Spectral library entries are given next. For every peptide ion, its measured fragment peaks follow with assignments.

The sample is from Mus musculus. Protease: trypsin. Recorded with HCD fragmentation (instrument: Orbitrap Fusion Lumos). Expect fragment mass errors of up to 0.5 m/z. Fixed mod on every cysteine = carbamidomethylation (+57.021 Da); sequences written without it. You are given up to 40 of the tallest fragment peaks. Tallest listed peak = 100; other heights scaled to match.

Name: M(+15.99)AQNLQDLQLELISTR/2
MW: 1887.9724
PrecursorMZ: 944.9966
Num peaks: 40
147.1 81
201.1 22 b2-H2O
219.1 32 b2
231.1 23
347.1 34 b3
363.1 49 y3
363.5 28
476.2 32 y4
574.0 22
574.4 38 b5
575.3 36
589.3 31 y5
645.0 24
718.3 41 y6
827.2 46
845.4 25
851.4 24
905.0 37
909.1 32
913.3 24 b8-NH3
927.4 42
928.3 32
936.5 30
936.8 25 parent-NH3²⁺
940.3 38
959.4 41 y8
994.4 22
1072.4 30 y9
1073.4 38
1112.2 24
1187.5 47 y10
1188.5 61
1301.6 22
1315.6 100 y11
1316.6 74 y11 13C
1317.6 25
1429.6 25
1525.9 22 y13-NH3
1526.5 24 b13
1543.5 33
Reliability: confident

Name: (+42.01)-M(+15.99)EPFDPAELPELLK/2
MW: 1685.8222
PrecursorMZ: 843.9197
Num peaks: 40
147.1 76 y1
183.1 20
190.1 33 b1
200.2 45
201.2 29
203.1 22
228.2 38
343.2 25
360.1 60
379.2 19
471.1 24
488.2 20
489.2 35
599.3 48 y5
600.3 24 y5 13C
601.2 20
602.3 22
684.8 42 y12²⁺
685.4 32
701.4 23
712.4 34 y6
713.3 23
730.3 21
744.4 33
772.4 28
779.4 20
815.3 27
825.4 35
826.3 35
880.0 20
980.6 27
1009.5 100 y9
1010.5 46 y9 13C
1037.4 24
1037.9 21
1124.5 25 y10
1151.5 23
1152.0 32
1271.6 19 y11
1368.7 24 y12
Reliability: confident